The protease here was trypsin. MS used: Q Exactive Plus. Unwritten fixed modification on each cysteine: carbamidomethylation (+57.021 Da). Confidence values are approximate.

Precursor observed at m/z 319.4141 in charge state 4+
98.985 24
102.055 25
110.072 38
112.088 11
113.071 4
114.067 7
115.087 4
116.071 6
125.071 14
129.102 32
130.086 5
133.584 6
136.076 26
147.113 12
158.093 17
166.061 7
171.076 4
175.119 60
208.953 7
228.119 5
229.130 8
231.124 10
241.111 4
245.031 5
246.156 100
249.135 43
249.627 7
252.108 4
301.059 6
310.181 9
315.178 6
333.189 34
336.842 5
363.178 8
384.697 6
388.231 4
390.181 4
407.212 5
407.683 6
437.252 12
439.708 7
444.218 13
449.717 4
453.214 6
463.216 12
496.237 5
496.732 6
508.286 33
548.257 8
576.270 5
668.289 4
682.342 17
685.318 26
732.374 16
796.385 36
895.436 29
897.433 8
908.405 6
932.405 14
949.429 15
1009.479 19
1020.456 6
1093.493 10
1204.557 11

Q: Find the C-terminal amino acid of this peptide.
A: R, that is, arginine.

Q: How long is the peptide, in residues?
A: Length: 10 residues.

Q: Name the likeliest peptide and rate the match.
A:
1. KHNYRNESAR (prob. 99%)

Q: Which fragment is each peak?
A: 175.12 y(1) +R | 246.16 y(2) +A | 333.19 y(3) +S | 576.27 y(5) +NE | 732.37 y(6) +R | 895.44 y(7) +Y | 1009.48 y(8) +N | 133.58 b(2)++ +KH | 407.21 b(6)++ | 158.09 y(1)-NH3 | 229.13 y(2)-NH3 | 315.18 y(3)-H2O | 444.22 y(4)-H2O | 439.71 y(7)-NH3++ | 496.24 y(8)-H2O++ | 496.73 y(8)-NH3++ | 249.14 b(2)-NH3 | 125.07 b(2)-NH3++ | 363.18 b(3)-NH3 | 682.34 b(5)-NH3 | 796.39 b(6)-NH3 | 463.22 b(7)-NH3++ | 252.11 int HN | 548.26 int NYRN | 102.06 Imm-E | 110.07 Imm-H | 112.09 Imm-R-NH3 | 136.08 Imm-Y